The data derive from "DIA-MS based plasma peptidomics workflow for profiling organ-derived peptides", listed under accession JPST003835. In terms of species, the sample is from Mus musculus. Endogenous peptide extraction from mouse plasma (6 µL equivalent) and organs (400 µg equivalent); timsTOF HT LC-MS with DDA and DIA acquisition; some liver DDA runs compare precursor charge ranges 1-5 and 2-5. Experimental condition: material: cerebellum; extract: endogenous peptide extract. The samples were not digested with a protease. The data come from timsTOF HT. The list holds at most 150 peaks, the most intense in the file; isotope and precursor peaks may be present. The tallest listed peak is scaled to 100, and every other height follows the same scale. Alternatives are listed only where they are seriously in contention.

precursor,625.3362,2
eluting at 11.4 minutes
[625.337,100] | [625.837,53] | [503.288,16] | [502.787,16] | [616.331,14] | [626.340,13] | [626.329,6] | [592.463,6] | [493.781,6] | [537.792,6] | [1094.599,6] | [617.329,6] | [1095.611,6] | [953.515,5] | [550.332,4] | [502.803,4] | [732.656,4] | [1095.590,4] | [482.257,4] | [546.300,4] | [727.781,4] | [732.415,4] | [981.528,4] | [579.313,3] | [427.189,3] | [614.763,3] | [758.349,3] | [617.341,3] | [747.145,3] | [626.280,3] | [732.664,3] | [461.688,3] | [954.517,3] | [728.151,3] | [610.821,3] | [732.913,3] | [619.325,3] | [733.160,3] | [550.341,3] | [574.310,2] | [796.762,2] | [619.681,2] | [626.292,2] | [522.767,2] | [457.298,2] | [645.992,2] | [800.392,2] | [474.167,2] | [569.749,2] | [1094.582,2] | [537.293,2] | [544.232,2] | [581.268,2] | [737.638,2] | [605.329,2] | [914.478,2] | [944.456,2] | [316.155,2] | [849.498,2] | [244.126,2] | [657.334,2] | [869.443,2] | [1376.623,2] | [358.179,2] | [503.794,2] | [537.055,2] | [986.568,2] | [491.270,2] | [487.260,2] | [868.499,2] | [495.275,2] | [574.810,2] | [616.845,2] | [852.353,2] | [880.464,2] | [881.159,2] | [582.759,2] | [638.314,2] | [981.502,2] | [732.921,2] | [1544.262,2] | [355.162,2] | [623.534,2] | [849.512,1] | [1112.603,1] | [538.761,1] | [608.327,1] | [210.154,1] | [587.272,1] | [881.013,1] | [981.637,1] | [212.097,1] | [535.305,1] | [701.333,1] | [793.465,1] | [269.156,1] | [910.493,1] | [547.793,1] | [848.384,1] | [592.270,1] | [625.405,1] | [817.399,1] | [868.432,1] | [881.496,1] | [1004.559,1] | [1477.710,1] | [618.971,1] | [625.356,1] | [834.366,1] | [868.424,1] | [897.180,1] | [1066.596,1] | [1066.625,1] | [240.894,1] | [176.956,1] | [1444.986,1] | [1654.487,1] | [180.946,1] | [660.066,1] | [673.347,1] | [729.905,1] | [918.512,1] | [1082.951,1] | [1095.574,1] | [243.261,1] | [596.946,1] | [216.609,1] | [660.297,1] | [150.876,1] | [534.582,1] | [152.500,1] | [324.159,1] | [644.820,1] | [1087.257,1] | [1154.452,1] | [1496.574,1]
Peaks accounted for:
269.156	y2+
550.332	y5+
793.465	y7+
1004.559	y9+
502.787	y9++
546.300	y10++
544.232	b6+
868.424	b9+
981.502	b10+
1094.599	b11+
547.793	b11++
986.568	y9-H2O+
493.781	y9-H2O++
537.293	y10-H2O++
537.792	y10-NH3++
482.257	b10-H2O++
953.515	a10+
1066.596	a11+
616.331	prec-H2O++
625.337	prec++
358.179	int(NSR)
503.288	y9++ 13C
503.794	y9++ 13C2
625.837	prec++ 13C
954.517	a10+ 13C
1095.611	b11+ 13C
Peptide: TGSPNSRPALLH
Estimated confidence: very high, 99%
Not ruled out: none close
Monoisotopic mass: 1248.6575 Da | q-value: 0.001 | Observed mass: 1248.658 Da | Residues whose order the peaks leave open: T1-G2, P4-N5, P8-A9